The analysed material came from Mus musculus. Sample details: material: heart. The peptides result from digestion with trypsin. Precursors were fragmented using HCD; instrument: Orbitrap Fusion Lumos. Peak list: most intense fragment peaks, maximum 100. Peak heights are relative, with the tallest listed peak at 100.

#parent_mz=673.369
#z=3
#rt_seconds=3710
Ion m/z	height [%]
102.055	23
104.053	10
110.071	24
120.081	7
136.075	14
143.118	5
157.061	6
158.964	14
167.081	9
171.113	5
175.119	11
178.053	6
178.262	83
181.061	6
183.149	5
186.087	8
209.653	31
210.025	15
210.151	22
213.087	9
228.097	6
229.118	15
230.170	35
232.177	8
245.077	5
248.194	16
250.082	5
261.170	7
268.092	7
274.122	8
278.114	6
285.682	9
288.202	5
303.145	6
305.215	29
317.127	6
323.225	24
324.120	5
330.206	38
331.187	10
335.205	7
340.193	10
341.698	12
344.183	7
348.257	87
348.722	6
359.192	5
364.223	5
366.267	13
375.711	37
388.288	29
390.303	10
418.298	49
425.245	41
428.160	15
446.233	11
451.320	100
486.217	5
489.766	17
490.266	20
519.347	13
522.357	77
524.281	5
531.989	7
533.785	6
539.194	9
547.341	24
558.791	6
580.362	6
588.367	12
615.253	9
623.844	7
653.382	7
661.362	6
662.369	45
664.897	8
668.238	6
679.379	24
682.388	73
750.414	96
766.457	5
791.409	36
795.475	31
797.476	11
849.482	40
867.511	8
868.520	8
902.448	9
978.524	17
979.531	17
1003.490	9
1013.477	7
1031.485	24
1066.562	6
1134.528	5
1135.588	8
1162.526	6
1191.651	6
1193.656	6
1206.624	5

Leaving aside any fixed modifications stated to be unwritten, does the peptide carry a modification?
Yes, the following: a TMTpro tag on the N-terminus, carbamidomethylation on C3, carbamidomethylation on C11 and a TMTpro tag on K13.

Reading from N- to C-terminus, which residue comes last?
Lysine [K].

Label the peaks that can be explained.
451.320 (y1 +K[TMTpro]); 522.357 (y2 +A); 682.388 (y3 +C[Carbamidomethyl]); 341.698 (y3++); 795.475 (y4 +L); 418.298 (b1 +[TMTpro]-L); 519.347 (b2 +T); 679.379 (b3 +C[Carbamidomethyl]); 750.414 (b4 +A); 849.482 (b5 +V); 978.524 (b6 +E); 425.245 (y5-NH3++); 661.362 (b3-H2O); 390.303 (a1); 359.192 (int. SSAL); 102.055 (imm. E); 305.215 (intact tag); 979.531 (b6 isotope)

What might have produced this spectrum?
[TMTpro]-LTC[Carbamidomethyl]AVESSALC[Carbamidomethyl]AK[TMTpro] (99%)

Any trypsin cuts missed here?
Missed cleavages: none.

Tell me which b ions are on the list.
b1, b2, b3, b4, b5 and b6.

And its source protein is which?
Titin (Ttn, A2ASS6), residues 34524 to 34536.

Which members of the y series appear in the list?
y1, y2, y3 and y4.